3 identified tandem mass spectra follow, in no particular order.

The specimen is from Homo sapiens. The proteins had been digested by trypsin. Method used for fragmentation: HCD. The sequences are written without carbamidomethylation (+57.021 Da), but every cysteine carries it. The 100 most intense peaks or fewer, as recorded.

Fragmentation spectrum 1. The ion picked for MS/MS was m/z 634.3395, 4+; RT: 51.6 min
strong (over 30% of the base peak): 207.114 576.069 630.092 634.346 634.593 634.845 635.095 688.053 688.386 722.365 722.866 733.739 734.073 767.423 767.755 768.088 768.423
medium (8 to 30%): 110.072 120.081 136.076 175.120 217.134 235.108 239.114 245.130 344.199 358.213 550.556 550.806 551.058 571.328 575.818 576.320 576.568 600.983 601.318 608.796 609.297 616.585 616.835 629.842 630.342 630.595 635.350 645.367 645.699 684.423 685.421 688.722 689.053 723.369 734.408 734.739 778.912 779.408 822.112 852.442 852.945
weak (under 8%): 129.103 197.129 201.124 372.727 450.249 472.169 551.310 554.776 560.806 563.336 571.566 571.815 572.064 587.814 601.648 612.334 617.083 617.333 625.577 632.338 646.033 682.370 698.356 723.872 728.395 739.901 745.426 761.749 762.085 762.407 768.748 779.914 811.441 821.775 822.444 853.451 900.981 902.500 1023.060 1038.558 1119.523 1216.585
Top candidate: AYTHQVVTRWYRAPELLFGAR (very strong, 99%)
Identified fragments: y1 175.120 | y4 450.249 | y5 563.336 | y8 902.500 | y12(2+) 739.901 | y15(3+) 612.334 | y16(3+) 645.367 | y17(3+) 688.053 | y18(3+) 733.739 | y18(4+) 550.556 | y19(3+) 767.423 | y19(4+) 575.818 | y20(3+) 821.775 | y20(4+) 616.585 | b2 235.108 | y17-17(2+) 1023.060 | b9-18 1038.558 | a2 207.114 | p-18(4+) 629.842 | p-17(4+) 630.092 | p(4+) 634.346 | int VT 201.124 | int TH 239.114 | Imm-H 110.072 | Imm-F 120.081 | Imm-Y 136.076 | y18(4+) isotope 550.806 | y18(4+) 2nd isotope 551.058 | y18(4+) 3rd isotope 551.310 | y19(4+) isotope 576.069 | y19(4+) 2nd isotope 576.320 | y19(4+) 3rd isotope 576.568 | y20(4+) isotope 616.835 | y20(4+) 2nd isotope 617.083 | y20(4+) 3rd isotope 617.333 | p-17(4+) isotope 630.342 | p-17(4+) 2nd isotope 630.595 | p(4+) isotope 634.593 | p(4+) 2nd isotope 634.845 | p(4+) 3rd isotope 635.095 | y16(3+) isotope 645.699 | y16(3+) 2nd isotope 646.033 | y17(3+) isotope 688.386 | y17(3+) 2nd isotope 688.722 | y17(3+) 3rd isotope 689.053 | y18(3+) isotope 734.073 | y18(3+) 2nd isotope 734.408 | y18(3+) 3rd isotope 734.739 | y19(3+) isotope 767.755 | y19(3+) 2nd isotope 768.088 | y19(3+) 3rd isotope 768.423 | y20(3+) isotope 822.112 | y20(3+) 2nd isotope 822.444

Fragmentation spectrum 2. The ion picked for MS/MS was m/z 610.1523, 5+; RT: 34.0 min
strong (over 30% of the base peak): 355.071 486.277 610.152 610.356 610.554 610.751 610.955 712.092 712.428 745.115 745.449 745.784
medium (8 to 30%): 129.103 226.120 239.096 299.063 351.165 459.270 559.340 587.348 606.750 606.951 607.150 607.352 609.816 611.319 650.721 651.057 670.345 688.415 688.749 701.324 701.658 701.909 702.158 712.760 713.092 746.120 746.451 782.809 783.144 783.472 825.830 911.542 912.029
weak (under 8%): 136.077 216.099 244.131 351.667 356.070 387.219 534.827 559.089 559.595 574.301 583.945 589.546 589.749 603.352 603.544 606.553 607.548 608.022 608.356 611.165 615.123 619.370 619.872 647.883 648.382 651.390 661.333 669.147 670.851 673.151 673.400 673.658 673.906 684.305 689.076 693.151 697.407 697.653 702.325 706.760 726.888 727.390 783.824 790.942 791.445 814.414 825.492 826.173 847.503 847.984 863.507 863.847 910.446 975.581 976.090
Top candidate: DKNTNQIVAIKKIKLGHRSEAKDGINR (very strong, 99%)
Identified fragments: y4 459.270 | y5 574.301 | y7(2+) 387.219 | y12(2+) 670.345 | y13(2+) 726.888 | y14(2+) 790.942 | y16(2+) 911.542 | y16(3+) 608.022 | y17(2+) 975.581 | y17(3+) 650.721 | y18(3+) 688.415 | y19(3+) 712.092 | y20(3+) 745.115 | y21(3+) 782.809 | y22(3+) 825.492 | b2 244.131 | b6 701.324 | b6(2+) 351.165 | b7 814.414 | b23(3+) 863.507 | y12-18(2+) 661.333 | b2-18 226.120 | b6-17 684.305 | p-18(5+) 606.553 | p-17(5+) 606.750 | p(5+) 610.152 | b6(2+) isotope 351.667 | p-17(5+) isotope 606.951 | p-17(5+) 2nd isotope 607.150 | p-17(5+) 3rd isotope 607.352 | y16(3+) isotope 608.356 | p(5+) isotope 610.356 | p(5+) 2nd isotope 610.554 | p(5+) 3rd isotope 610.751 | y17(3+) isotope 651.057 | y17(3+) 2nd isotope 651.390 | y12(2+) isotope 670.851 | y18(3+) isotope 688.749 | y19(3+) isotope 712.428 | y19(3+) 2nd isotope 712.760 | y19(3+) 3rd isotope 713.092 | y13(2+) isotope 727.390 | y20(3+) isotope 745.449 | y20(3+) 2nd isotope 745.784 | y20(3+) 3rd isotope 746.120 | y21(3+) isotope 783.144 | y21(3+) 2nd isotope 783.472 | y14(2+) isotope 791.445 | y22(3+) isotope 825.830 | b23(3+) isotope 863.847 | y17(2+) isotope 976.090

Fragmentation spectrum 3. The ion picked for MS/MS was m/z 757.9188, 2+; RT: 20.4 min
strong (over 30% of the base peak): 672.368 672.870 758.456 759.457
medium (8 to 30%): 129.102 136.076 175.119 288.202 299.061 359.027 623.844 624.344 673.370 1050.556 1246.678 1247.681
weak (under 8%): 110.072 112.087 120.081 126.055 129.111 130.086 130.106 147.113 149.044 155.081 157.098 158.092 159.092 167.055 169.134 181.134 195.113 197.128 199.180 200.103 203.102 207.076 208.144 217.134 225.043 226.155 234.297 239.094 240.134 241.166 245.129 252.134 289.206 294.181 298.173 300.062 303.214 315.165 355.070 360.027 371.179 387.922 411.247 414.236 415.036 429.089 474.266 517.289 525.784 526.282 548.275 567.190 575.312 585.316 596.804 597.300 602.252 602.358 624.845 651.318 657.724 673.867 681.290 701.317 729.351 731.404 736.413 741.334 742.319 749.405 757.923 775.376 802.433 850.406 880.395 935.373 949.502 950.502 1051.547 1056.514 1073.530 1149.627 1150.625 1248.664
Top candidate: [+43.0058]-KPPVTFAEKGELR (very strong, 98%)
Identified fragments: y1 175.119 | y2 288.202 | y4 474.266 | y5 602.358 | y6 731.404 | y7 802.433 | y8 949.502 | y9 1050.556 | y9(2+) 525.784 | y10 1149.627 | y10(2+) 575.312 | y11 1246.678 | y11(2+) 623.844 | y12(2+) 672.368 | y1-17 158.092 | b2-17 252.134 | a2 241.166 | p-17(2+) 749.405 | p(2+) 757.923 | int PPV 294.181 | int PVT 298.173 | int EKG 315.165 | Imm-R-17 112.087 | Imm-F 120.081 | y2 isotope 289.206 | y9(2+) isotope 526.282 | y11(2+) isotope 624.344 | y11(2+) 2nd isotope 624.845 | y12(2+) isotope 672.870 | y12(2+) 2nd isotope 673.370 | y12(2+) 3rd isotope 673.867 | y8 isotope 950.502 | y10 isotope 1150.625 | y11 isotope 1247.681